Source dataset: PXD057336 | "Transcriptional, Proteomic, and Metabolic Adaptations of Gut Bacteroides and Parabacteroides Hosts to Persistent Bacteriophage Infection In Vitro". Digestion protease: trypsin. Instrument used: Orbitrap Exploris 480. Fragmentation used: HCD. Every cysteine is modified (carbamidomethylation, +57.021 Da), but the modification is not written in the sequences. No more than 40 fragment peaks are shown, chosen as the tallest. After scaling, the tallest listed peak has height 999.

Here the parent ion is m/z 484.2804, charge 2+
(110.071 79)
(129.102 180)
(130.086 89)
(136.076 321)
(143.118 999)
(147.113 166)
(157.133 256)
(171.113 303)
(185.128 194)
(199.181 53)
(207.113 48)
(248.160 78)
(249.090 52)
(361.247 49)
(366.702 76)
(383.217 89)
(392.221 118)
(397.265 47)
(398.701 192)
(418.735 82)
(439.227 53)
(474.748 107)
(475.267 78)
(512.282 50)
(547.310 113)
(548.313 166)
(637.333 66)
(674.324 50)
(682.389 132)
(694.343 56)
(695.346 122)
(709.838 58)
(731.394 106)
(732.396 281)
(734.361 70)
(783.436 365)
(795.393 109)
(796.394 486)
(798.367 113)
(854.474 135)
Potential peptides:
- LATGIDHLK - almost certain
Modified residues: none; Share of listed intensity explained: 31%; Cleavages seen: 5 of 8; Precursor neutral mass: 966.546 Da; Order not fixed by the main ion series: G4-I5, D6-L8
Annotated peaks: immonium H 110.071, y1-H2O 129.102, y1-NH3 130.086, y1 147.113, a2 157.133, b2 185.128, y7-H2O^2 383.217, y7^2 392.221, y8-H2O^2 418.735, y4 512.282, y6 682.389, y7 783.436, y8 854.474
Likely co-fragmented peptide: AVTM(ox)ADITK, 2+, precursor 483.25. Ions: b2 171.113, y2 248.160, y3 361.247, y5 547.310, y6 694.343, y7 795.393